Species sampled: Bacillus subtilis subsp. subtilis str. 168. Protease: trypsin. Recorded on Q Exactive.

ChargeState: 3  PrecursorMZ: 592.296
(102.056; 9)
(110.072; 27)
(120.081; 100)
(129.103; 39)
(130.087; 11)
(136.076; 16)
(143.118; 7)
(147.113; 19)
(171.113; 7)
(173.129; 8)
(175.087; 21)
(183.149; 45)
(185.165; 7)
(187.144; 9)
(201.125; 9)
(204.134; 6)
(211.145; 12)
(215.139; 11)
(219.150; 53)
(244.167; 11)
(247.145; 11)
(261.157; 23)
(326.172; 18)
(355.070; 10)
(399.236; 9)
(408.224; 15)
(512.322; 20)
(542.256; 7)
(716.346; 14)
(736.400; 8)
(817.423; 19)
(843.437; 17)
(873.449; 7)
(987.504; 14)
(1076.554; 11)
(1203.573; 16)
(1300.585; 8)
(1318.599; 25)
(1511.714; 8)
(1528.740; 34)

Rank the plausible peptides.
VFPLDTN[+0.9840]NHNTLFGGK
Conf.: 0.90
Other possibilities: VFPLDTNN[+0.9840]HNTLFGGK (confidence 0.05)
Localization is not certain.

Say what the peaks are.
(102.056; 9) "?"
(110.072; 27) "immonium H"
(120.081; 100) "immonium F"
(129.103; 39) "y1-H2O"
(130.087; 11) "y1-NH3"
(136.076; 16) "?"
(143.118; 7) "?"
(147.113; 19) "y1"
(171.113; 7) "?"
(173.129; 8) "?"
(175.087; 21) "?"
(183.149; 45) "PL-CO internal"
(185.165; 7) "?"
(187.144; 9) "TL-CO internal"
(201.125; 9) "?"
(204.134; 6) "y2"
(211.145; 12) "PL internal"
(215.139; 11) "TL internal"
(219.150; 53) "a2"
(244.167; 11) "?"
(247.145; 11) "b2"
(261.157; 23) "y3"
(326.172; 18) "PLD internal"
(355.070; 10) "?"
(399.236; 9) "?"
(408.224; 15) "y4"
(512.322; 20) "?"
(542.256; 7) "?"
(716.346; 14) "y13(2+)"
(736.400; 8) "y7"
(817.423; 19) "?"
(843.437; 17) "?"
(873.449; 7) "y8"
(987.504; 14) "y9"
(1076.554; 11) "?"
(1203.573; 16) "y11"
(1300.585; 8) "y12-H2O"
(1318.599; 25) "y12"
(1511.714; 8) "y14-NH3"
(1528.740; 34) "y14"

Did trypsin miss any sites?
Missed cleavages: none.

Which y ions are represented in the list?
y1, y2, y3, y4, y7, y8, y9, y11, y12, y13 and y14.